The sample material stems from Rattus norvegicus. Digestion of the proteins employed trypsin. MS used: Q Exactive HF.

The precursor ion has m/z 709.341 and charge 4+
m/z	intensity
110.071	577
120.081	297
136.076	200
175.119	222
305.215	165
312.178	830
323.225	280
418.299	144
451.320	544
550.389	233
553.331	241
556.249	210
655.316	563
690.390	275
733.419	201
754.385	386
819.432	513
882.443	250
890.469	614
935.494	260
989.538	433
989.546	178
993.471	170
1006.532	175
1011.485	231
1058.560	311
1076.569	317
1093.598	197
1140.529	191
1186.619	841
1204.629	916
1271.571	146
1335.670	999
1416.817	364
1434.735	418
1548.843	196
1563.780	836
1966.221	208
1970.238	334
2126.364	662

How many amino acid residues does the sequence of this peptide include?
21 residues long.

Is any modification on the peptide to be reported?
Yes. On the peptide: a TMTpro tag on the N-terminus.

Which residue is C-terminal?
R, arginine.

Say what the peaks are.
175.119 = y1 | 312.178 = y2 | 556.249 = y4 | 655.316 = y5 | 754.385 = y6 | 882.443 = y7 | 1011.485 = y8 | 1140.529 = y9 | 1271.571 = y10 | 553.331 = b2 | 690.390 = b3 | 819.432 = b4 | 890.469 = b5 | 989.538 = b6 | 1076.569 = b7 | 1204.629 = b8 | 1335.670 = b9 | 1434.735 = b10 | 1563.780 = b11 | 993.471 = y8-H2O | 1058.560 = b7-H2O | 1186.619 = b8-H2O | 110.071 = imm(H) | 120.081 = imm(F) | 305.215 = whole tag

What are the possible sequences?
[TMTpro]-TFHEAVSQMVEMEEQVVEDHR
Reliability: near certain

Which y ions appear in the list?
y1, y2, y4, y5, y6, y7, y8, y9 and y10.